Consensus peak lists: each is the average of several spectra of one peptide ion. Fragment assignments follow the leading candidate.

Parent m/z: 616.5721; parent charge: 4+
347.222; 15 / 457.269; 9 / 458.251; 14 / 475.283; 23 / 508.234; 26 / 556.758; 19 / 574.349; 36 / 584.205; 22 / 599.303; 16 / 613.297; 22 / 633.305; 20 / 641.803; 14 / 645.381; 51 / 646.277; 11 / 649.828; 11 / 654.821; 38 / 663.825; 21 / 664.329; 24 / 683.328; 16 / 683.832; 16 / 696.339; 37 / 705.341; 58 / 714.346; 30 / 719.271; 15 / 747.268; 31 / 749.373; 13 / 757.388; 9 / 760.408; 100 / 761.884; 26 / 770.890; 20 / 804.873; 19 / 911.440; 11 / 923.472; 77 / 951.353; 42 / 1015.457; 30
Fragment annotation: 347.22: y3 | 457.27: y4-H2O | 458.25: y4-NH3 | 475.28: y4 | 508.23: b8++ | 556.76: b9++ | 574.35: y5 | 613.30: b10++ | 645.38: y6 | 654.82: b11-H2O++ | 663.83: b11++ | 664.33: b11++ M+1 | 705.34: b12-H2O++ | 714.35: b12++ | 749.37: b6 | 760.41: y7 | 761.88: b13-H2O++ | 770.89: b13++ | 923.47: y8 | 1015.46: b8
Peptide call: KPWAHEHEPLTTLYDAVQSIK
How sure: 0.99
Calculated mass: 2462.2594 Da; Share of listed intensity explained: 69%; Cleavages seen: 12 of 20

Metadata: Species sampled: Zea mays. For these spectra the fragmentation method was CID.